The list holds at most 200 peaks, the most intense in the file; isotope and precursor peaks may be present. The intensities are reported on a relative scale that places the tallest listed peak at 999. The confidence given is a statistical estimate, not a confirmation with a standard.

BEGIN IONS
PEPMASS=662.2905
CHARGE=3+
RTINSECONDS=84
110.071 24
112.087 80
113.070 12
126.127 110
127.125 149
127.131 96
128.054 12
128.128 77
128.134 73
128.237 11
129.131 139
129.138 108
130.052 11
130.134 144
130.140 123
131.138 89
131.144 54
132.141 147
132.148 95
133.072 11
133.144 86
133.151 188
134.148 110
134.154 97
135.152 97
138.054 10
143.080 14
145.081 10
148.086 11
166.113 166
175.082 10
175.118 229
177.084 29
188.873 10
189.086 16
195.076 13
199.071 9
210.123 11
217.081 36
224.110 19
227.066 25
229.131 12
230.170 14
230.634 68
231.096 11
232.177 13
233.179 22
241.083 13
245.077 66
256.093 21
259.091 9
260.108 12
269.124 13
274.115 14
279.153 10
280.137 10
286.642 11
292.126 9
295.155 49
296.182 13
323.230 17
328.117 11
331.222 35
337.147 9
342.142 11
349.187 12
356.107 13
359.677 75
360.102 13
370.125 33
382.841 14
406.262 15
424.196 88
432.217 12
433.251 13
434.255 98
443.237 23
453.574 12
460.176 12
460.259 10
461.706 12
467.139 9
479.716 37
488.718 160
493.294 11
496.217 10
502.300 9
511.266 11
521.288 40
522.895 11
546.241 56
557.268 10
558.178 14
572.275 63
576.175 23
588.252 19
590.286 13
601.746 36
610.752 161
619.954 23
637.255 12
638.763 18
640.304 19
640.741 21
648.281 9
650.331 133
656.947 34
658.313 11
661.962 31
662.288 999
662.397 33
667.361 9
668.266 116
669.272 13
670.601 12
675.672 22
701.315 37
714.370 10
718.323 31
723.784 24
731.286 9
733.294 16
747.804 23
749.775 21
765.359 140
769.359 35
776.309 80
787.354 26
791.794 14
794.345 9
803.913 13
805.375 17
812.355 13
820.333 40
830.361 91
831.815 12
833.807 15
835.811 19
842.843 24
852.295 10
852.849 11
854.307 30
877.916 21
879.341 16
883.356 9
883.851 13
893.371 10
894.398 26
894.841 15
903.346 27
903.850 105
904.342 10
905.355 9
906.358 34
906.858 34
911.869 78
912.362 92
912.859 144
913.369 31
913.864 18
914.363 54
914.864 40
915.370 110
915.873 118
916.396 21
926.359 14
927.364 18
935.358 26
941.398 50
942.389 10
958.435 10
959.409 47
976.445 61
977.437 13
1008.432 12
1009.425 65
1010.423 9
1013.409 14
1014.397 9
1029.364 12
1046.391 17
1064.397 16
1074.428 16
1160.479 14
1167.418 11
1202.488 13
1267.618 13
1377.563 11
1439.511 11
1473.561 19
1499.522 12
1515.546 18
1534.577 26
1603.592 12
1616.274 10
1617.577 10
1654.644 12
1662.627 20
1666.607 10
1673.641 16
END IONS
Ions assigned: 112.087 imm. R-17, 126.127 reporter, 127.125 reporter, 127.131 reporter, 128.128 reporter, 128.134 reporter, 129.131 reporter, 129.138 reporter, 130.134 reporter, 130.140 reporter, 131.138 reporter, 131.144 reporter, 132.141 reporter, 132.148 reporter, 133.144 reporter, 133.151 reporter, 134.148 reporter, 134.154 reporter, 135.152 reporter, 166.113 y(2)(2+), 175.118 y(1), 189.086 internal SE-28, 199.071 internal SE-18, 217.081 internal SE, 227.066 internal ED-18, 230.634 y(3)(2+), 231.096 internal EE-28, 241.083 internal EE-18, 245.077 internal ED, 259.091 internal EE, 286.642 y(4)-17(2+), 295.155 y(4)(2+), 331.222 y(2), 359.677 y(5)(2+), 360.102 internal DED, 406.262 a(1), 424.196 y(6)(2+), 434.255 b(1), 443.237 y(3)-17, 460.259 y(3), 479.716 y(7)-18(2+), 488.718 y(7)(2+), 493.294 a(2), 521.288 b(2), 572.275 y(4)-17, 601.746 y(9)-18(2+), 610.752 y(9)(2+), 650.331 b(3), 662.288 precursor(3+), 668.266 y(10)(2+), 701.315 y(5)-17, 723.784 y(11)-18(2+), 765.359 b(4), 776.309 y(12)(2+), 830.361 y(6)-17, 894.398 b(5), 959.409 y(7)-17, 1009.425 b(6), 1010.423 b(6) M+1, 1074.428 y(8)-17, 1202.488 y(9)-18, 1534.577 y(12)-17, 1654.644 b(11)
Top candidate: [+304.2071]-ESEDEDEEEEERR, 0.99
PTMs: a TMTpro tag on the N-terminus; Elemental formula: C71[13C]7H122N20[15N]2O38; Calculated monoisotopic mass: 1983.8466 Da; Precursor error: +1.5 ppm; Bond coverage: 12 of 12; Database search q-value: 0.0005; Organism: Homo sapiens; Neutral mass: 1983.850 Da

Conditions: Organism of origin: Homo sapiens. Urea lysis, LysC/trypsin digestion, HLB desalting, TMT labelling with a pooled internal standard per batch, high-pH reversed-phase offline fractionation, nano C18 180-min gradient, data-dependent HCD MS/MS on Orbitrap Astral. Conditions of this sample: run type: fraction series; material: spinal cord tissue; extract: high-pH reversed-phase peptide fraction; fraction: 06. The sample was digested using trypsin. Spectra were acquired by HCD fragmentation; the instrument was Orbitrap Astral.